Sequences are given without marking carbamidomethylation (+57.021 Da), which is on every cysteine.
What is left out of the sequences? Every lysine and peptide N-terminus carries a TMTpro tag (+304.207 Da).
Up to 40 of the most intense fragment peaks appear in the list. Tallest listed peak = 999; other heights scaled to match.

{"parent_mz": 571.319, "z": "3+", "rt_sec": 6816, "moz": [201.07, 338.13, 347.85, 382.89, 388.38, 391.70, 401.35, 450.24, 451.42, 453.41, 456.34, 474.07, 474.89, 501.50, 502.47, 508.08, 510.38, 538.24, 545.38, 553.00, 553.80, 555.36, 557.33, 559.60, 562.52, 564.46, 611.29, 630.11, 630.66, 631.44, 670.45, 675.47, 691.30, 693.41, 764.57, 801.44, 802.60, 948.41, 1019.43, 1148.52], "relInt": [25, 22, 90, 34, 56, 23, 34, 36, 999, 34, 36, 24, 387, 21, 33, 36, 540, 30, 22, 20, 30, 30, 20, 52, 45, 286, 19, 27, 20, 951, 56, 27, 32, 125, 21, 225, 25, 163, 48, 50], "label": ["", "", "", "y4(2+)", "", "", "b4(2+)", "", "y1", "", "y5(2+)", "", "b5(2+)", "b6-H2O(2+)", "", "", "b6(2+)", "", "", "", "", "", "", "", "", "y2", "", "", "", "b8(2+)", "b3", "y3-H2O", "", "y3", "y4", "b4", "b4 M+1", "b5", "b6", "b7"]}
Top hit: YAMMFAELK, 99%
Modified residues: only the fixed ones | Theoretical neutral mass: 1710.9334 Da | Share of listed intensity explained: 85% | Bonds covered: 6 of 8 | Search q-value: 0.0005 | Measured neutral mass: 1710.935 Da

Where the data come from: Derived from Mus musculus. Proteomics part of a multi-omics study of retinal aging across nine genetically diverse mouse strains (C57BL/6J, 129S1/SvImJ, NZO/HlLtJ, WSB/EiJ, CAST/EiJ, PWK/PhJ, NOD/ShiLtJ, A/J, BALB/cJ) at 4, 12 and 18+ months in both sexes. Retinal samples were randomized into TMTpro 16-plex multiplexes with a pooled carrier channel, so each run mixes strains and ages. Half retinas extracted in methanol:acetonitrile:water, protein pellets resolubilized, reduced, alkylated, trypsin digested, C18 cleaned, TMTpro 16-plex labelled with pooled carrier; nanoLC 180 min on Orbitrap Eclipse with FAIMS, SPS MS3 real-time search, positive mode. Recorded for this sample: material: retina; mixed conditions: nine mouse strains at 4, 12 and 18 months, both sexes, plus pooled carrier channel. Enzymatic digestion was performed using trypsin. Precursors were fragmented using CID; instrument: Orbitrap Eclipse. Fragments were measured at unit resolution, so match them within 0.5 m/z.